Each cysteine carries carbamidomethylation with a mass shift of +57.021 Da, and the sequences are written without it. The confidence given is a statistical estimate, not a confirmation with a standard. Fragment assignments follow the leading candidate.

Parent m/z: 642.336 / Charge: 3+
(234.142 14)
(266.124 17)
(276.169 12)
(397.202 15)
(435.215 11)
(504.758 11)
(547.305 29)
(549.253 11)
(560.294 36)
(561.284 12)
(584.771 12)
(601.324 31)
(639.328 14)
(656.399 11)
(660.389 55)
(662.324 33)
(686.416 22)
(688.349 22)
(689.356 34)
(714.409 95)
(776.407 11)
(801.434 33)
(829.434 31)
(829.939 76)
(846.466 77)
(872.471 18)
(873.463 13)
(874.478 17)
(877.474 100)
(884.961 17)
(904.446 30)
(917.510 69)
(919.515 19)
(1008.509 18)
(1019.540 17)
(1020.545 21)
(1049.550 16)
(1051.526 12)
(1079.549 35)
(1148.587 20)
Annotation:
234.142  y(2)
504.758  b(10)++
547.305  y(5)
601.324  b(7)
660.389  y(6)
686.416  a(8)
689.356  y(12)-H2O++
714.409  b(8)
829.434  y(7)-NH3
846.466  y(7)
877.474  b(9)
917.510  y(8)
1008.509  b(10)
1079.549  b(11)
Candidate sequences:
#1 KGAVSSALYMAWLEALSK: 90%
Modified residues: none | Share of listed intensity explained: 54% | Backbone bonds with an ion: 8 of 17 | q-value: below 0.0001 | From protein: Solute carrier family 12 member 2 (SLC12A2, P55011) | Position in protein: 1175-1192 | Protein's organism: Homo sapiens | Precursor neutral mass: 1923.986 Da | Residues the ladder does not order: K1-A7, E14-L16, S17-K18
Looks chimeric with: HQPADLLEFALQHFTR, 3+, precursor 641.66. Ions: b(2) 266.124, y(4) 560.294, b(6) 662.324, y(5) 688.349, y(6) 801.434, y(7) 872.471, b(8) 904.446, y(8) 1019.540

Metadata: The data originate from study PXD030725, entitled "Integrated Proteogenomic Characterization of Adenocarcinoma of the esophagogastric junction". Sampled organism(s): Homo sapiens. Tissue ground under liquid nitrogen, lysed, TCA precipitated, trypsin digested; phosphopeptides enriched by IMAC; nanoElute reversed-phase gradient, timsTOF Pro in PASEF mode. The sample: material: esophagogastric junction tissue. Protease: trypsin.